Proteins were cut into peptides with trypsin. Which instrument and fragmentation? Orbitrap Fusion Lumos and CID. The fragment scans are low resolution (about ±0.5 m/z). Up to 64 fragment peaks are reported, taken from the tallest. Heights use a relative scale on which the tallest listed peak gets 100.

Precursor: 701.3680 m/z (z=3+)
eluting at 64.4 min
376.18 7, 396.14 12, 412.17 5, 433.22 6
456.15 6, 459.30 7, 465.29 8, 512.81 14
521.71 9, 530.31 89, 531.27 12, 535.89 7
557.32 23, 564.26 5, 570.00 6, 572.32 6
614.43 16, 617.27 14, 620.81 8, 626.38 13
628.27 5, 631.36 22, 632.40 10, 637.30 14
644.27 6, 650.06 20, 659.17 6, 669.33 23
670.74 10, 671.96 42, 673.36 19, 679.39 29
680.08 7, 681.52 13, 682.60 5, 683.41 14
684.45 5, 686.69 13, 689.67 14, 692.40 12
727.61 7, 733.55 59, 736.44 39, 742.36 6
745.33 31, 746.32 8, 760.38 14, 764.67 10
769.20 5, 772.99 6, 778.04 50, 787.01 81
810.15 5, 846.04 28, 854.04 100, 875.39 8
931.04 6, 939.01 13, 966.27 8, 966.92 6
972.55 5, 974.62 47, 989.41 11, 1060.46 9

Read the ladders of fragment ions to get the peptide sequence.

For precursor m/z 701.3680 and charge 3+: neutral mass 2101.082 Da.

y ladder, starting at 19.018 for water plus a proton, read from the C-terminus:
y1 376.18: +357.16 = K(+229.16)
y2 433.22: +57.04 = G
y3 530.31: +97.09 = P
y4 631.36: +101.05 = T
y5 760.38: +129.02 = E
y6 875.39: +115.01 = D
y7 989.41: +114.02 = N
y8 1060.46: +71.05 = A
Beyond the last y ion, up to the whole peptide (MH+): 1041.63 = a gap of unknown composition

Starting from a proton (1.007), the b series reads from the N-terminus:
b? 617.27: +616.26 = a gap of unknown composition
b? 745.33: +128.06 = Q

Between the cleavages of b 745.33 and y 1060.46, by the precursor mass: 297.31 = a mass that would fit C(+57.02) + H

So far the sequence reads [gap 616.26]Q[gap 297.31]ANDETPGK[TMT6plex], with masses in place of the unread parts.

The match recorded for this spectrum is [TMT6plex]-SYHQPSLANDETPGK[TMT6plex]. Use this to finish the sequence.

[TMT6plex]-SYH weighs 616.317, for the gap of 616.26.
PSL weighs 297.169, for the gap of 297.31.
The peptide's calculated mass is 2101.085 Da.

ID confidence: secure, 99%
Assignments:
m/z 376.18: y1
m/z 433.22: y2
m/z 530.31: y3
m/z 631.36: y4
m/z 760.38: y5
m/z 875.39: y6
m/z 989.41: y7
m/z 1060.46: y8
m/z 679.39: y11^2
m/z 617.27: b3
m/z 745.33: b4
m/z 465.29: b6^2
m/z 557.32: b8^2
m/z 614.43: b9^2
m/z 671.96: b10^2
m/z 736.44: b11^2
m/z 787.01: b12^2
m/z 742.36: y5-H2O
m/z 512.81: b7-H2O^2
m/z 778.04: b12-H2O^2
m/z 521.71: b7^2 or y8-H2O^2
m/z 531.27: y3 13C
m/z 632.40: y4 13C
m/z 746.32: b4 13C